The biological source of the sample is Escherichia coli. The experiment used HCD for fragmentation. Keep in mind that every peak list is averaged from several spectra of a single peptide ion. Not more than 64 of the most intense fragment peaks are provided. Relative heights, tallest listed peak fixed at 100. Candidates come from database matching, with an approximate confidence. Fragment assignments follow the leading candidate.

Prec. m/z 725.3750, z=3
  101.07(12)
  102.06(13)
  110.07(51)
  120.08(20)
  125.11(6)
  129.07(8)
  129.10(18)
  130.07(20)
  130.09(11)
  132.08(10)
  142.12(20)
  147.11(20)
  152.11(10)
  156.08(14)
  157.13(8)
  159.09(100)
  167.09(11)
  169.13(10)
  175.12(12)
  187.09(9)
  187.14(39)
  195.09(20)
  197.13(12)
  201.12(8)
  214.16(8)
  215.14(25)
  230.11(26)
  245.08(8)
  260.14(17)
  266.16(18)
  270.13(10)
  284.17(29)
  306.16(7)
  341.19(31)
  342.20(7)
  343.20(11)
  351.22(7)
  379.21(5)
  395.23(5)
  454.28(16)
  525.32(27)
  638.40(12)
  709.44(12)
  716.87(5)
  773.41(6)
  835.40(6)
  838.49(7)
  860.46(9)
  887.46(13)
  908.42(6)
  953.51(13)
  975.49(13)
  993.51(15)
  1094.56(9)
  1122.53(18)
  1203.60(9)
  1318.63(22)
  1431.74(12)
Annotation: 147.11 [y(1) +K], 284.17 [y(2) +H], 341.19 [y(3) +G], 454.28 [y(4) +L], 525.32 [y(5) +A], 638.40 [y(6) +L], 709.44 [y(7) +A], 860.46 [y(8) +E[+21.9819]], 975.49 [y(9) +D], 1203.60 [y(11) +EV], 1318.63 [y(12) +D], 1431.74 [y(13) +L], 887.46 [y(16)++ +TQL], 215.14 [b(2) +LT], 129.10 [y(1)-H2O], 130.09 [y(1)-NH3], 266.16 [y(2)-H2O], 197.13 [b(2)-H2O], 838.49 [b(7)-H2O], 953.51 [b(8)-H2O], 187.14 [a(2)], 167.09 [int(GH-CO)], 195.09 [int(GH)], 230.11 [int(TQ)], 245.08 [int(DE)], 342.20 [int(LLD)], 343.20 [int(TQL)], 379.21 [int(ALGH)], 101.07 [Q immonium], 102.06 [E immonium], 110.07 [H immonium], 159.09 [W immonium]
Putative IDs:
1. LTWTQLLDEVDEALALGHK + a sodium ion in place of a proton (+21.982 Da) (site open)	0.99
Protein: 5-methyltetrahydropteroyltriglutamate--homocysteine methyltransferase (metE, P25665)
Protein's organism: Escherichia coli